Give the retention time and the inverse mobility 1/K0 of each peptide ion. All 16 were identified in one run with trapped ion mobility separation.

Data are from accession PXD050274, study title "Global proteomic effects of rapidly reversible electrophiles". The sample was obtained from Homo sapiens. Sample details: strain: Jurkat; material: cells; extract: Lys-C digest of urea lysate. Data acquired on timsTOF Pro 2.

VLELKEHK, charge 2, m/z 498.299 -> 1/K0 0.805, RT 16.2 min
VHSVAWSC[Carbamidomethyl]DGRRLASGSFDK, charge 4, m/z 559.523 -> 1/K0 0.799, RT 25.3 min
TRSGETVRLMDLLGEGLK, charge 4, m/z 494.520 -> 1/K0 0.793, RT 39.1 min
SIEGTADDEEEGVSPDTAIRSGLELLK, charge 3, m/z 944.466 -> 1/K0 1.007, RT 43.0 min
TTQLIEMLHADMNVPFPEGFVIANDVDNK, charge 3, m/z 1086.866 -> 1/K0 1.090, RT 50.6 min
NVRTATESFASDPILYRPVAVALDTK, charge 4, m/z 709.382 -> 1/K0 0.940, RT 39.4 min
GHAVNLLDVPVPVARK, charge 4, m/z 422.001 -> 1/K0 0.748, RT 32.5 min
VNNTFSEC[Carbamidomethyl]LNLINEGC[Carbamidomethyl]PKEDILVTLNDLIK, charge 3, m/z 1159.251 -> 1/K0 1.127, RT 52.0 min
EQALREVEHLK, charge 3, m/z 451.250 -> 1/K0 0.722, RT 21.8 min
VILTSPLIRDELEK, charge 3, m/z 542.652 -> 1/K0 0.821, RT 35.5 min
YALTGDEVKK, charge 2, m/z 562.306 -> 1/K0 0.862, RT 19.9 min
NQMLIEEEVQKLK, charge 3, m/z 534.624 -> 1/K0 0.806, RT 34.3 min
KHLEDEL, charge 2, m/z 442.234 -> 1/K0 0.747, RT 20.3 min
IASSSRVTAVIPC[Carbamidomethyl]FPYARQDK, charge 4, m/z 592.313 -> 1/K0 0.867, RT 32.9 min
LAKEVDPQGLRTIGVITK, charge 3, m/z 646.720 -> 1/K0 0.908, RT 30.0 min
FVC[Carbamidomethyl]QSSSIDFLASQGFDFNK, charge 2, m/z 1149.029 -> 1/K0 1.219, RT 44.1 min